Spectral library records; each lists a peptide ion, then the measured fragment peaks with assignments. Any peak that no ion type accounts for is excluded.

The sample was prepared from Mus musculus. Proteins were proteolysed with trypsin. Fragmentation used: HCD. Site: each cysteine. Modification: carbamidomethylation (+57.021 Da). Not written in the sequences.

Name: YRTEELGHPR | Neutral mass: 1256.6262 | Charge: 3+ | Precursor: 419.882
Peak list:
[102.055, 10] = imm. E,[110.072, 26] = imm. H,[112.087, 5] = imm. R-NH3,
[136.076, 16] = imm. Y,[158.092, 6] = y1-NH3+,[175.119, 100] = y1+,
[205.119, 5] = y3++,[255.145, 5] = y2-NH3+,[272.171, 27] = y2+,
[290.172, 3] = y5++,[320.173, 3] = b2+,[409.230, 5] = y3+,
[413.880, 4] = precursor-H2O+++,[466.253, 17] = y4+,[550.261, 7] = b4+,
[579.335, 4] = y5+,[651.312, 4] = a5+,[679.304, 15] = b5+,
[849.410, 9] = b7+
ID confidence: 99%